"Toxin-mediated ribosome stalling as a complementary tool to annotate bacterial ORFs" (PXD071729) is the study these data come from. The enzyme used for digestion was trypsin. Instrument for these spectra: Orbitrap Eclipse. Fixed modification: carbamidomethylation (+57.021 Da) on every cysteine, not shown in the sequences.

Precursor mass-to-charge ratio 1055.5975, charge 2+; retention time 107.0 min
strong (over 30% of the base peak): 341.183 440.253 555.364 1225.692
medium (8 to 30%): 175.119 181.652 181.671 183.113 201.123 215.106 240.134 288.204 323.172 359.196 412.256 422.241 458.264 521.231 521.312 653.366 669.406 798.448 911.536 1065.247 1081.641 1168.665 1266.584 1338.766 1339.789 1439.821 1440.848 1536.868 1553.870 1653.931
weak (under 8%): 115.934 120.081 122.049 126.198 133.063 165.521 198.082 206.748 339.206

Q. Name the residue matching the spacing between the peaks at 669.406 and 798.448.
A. Measured gap 129.042 versus residue mass 129.043: a match to glutamate (E).

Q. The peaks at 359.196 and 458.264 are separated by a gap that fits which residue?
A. The residue matching the gap of 99.068 is valine (V), residue mass 99.068.

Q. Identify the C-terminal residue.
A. R = arginine.

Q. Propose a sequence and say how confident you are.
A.
1. GTVTVVNTLGSGILENPGLLR [0.99]

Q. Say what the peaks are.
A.
  175.119 y1
  183.113 internal-TV-H2O
  201.123 internal-TV
  240.134 b3-H2O
  288.204 y2
  341.183 b4-H2O
  359.196 b4
  440.253 b5-H2O
  458.264 b5
  555.364 y5
  653.366 b7-H2O
  669.406 y6
  798.448 y7
  911.536 y8
  1081.641 y10
  1168.665 y11
  1225.692 y12
  1338.766 y13
  1439.821 y14
  1536.868 y15-NH3
  1553.870 y15

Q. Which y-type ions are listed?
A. y1, y2, y5, y6, y7, y8, y10, y11, y12, y13, y14 and y15.

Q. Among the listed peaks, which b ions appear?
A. b4 and b5.